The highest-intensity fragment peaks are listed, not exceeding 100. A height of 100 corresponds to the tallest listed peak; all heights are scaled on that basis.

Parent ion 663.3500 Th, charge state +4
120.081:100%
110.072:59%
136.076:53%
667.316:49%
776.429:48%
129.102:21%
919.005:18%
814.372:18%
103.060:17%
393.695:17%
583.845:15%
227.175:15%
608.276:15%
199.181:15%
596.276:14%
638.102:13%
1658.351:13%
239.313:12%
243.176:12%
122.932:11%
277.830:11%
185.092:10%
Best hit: SSVHANAFPSTPVNPLRLDVTYHK [60%] / something else [40%]
What each peak is:
m/z 110.072: H immonium
m/z 120.081: F immonium
m/z 129.102: y1-H2O
m/z 136.076: Y immonium
m/z 185.092: internal PS
m/z 596.276: b6
m/z 667.316: b7
m/z 776.429: y13^2
m/z 814.372: b8
m/z 919.005: y16^2

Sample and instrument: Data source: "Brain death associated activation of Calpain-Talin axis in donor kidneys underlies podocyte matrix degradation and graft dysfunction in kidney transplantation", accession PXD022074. Sample source (organism): Homo sapiens. Conditions of this sample: run type: fraction series; material: kidney cortex biopsy, pooled; fraction: gel slice 03. Cleaved with trypsin. Spectra from Q Exactive HF.